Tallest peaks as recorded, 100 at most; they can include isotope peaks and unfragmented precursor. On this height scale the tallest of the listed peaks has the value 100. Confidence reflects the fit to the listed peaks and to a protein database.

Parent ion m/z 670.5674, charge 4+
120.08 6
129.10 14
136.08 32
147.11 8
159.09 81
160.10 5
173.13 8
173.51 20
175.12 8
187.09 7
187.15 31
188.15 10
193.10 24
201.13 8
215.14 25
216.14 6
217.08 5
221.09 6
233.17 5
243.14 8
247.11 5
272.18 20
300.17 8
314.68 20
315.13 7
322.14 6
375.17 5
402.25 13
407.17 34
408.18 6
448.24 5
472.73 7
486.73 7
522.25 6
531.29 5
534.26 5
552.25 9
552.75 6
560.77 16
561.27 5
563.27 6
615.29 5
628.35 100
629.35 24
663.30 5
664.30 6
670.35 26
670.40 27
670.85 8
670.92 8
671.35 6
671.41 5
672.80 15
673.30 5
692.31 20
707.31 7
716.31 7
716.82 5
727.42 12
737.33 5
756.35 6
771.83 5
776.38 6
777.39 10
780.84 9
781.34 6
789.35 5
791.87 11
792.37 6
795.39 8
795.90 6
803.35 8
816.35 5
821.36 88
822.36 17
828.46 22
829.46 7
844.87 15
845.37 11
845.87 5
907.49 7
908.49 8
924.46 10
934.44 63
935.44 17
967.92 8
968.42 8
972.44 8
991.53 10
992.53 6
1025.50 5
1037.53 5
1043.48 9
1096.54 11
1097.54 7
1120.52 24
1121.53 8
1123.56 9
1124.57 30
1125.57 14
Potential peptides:
#1 RKEDDGDGVAWDSEQYTVPEVQR, 99%
PTMs: none | Formula: C113H171N33O43 | Theoretical neutral mass: 2678.2209 Da | Precursor error: +7.3 ppm | Share of listed intensity explained: 37% | Cleavages seen: 14 of 22 | From protein: 3-isopropylmalate dehydrogenase (LEU2, P04173) | Location: 147-169 | Protein's organism: Saccharomyces cerevisiae | Precursor neutral mass: 2678.240 Da | Order not fixed by the main ion series: R1-D7, G8-V9, V21-Q22
Labelled peaks:
m/z 136.08: immonium Y
m/z 159.09: immonium W
m/z 160.10: immonium W 13C
m/z 175.12: y1
m/z 314.68: y5²⁺
m/z 402.25: y3
m/z 486.73: b9²⁺
m/z 522.25: b10²⁺
m/z 531.29: y4
m/z 615.29: b11²⁺
m/z 628.35: y5
m/z 629.35: y5 13C
m/z 672.80: b12²⁺
m/z 673.30: b12²⁺ 13C
m/z 707.31: b13-H2O²⁺
m/z 716.31: b13²⁺
m/z 716.82: b13²⁺ 13C
m/z 727.42: y6
m/z 771.83: b14-H2O²⁺
m/z 780.84: b14²⁺
m/z 781.34: b14²⁺ 13C
m/z 816.35: b7
m/z 828.46: y7
m/z 829.46: y7 13C
m/z 844.87: b15²⁺
m/z 845.37: b15²⁺ 13C
m/z 845.87: b15²⁺ 13C2
m/z 967.92: b17-H2O²⁺
m/z 968.42: b17-H2O²⁺ 13C
m/z 972.44: b9
m/z 991.53: y8
m/z 992.53: y8 13C
m/z 1043.48: b10

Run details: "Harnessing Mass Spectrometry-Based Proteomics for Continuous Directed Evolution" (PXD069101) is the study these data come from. This sample is of Saccharomyces cerevisiae origin. Yeast OrthoRep populations carrying the Arabidopsis methionine synthases AtMS1 or AtMS2 were continuously evolved under rising selenomethionine in methionine-free medium. Label-free untargeted proteomics compared evolved with unevolved (starter) populations of each enzyme to assess target enzyme abundance and host methionine metabolic adaptation. Conditions of this sample: method: nano C18 LC, Orbitrap Fusion DDA, label-free. The digestion used trypsin. Fragmentation was done with HCD.